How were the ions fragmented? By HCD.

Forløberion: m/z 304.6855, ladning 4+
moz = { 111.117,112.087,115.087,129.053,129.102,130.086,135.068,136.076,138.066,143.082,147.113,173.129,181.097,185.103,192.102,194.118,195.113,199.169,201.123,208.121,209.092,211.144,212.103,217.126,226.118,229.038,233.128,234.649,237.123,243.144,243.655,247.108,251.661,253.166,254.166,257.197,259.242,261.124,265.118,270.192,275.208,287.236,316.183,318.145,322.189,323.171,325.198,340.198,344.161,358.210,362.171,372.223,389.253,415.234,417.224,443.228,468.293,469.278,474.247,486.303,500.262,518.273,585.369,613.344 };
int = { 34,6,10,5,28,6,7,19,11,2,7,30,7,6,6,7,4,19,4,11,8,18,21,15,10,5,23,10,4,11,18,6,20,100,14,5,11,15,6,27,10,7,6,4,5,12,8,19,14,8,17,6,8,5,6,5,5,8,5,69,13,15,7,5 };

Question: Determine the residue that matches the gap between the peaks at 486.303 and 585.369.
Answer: The peaks are 99.066 apart, matching valine (V) with residue mass 99.068.

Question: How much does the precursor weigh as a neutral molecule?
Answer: That works out to 1214.713 Da: (m/z − 1.00728) × 4.

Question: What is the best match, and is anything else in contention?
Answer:
- LRPYTVPNKK 99%

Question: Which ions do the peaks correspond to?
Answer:
immonium R-NH3	112.09
y1-H2O	129.10
y1-NH3	130.09
immonium Y	136.08
y1	147.11
y4++	243.66
b2-NH3	253.17
y2-H2O	257.20
b2	270.19
y2	275.21
b5++	316.18
PNK internal	340.20
PYT-H2O internal	344.16
PYT internal	362.17
y3-NH3	372.22
y3	389.25
RPY internal	417.22
y4-H2O	468.29
y4-NH3	469.28
y4	486.30
RPYT internal	518.27
y5	585.37
b5-H2O	613.34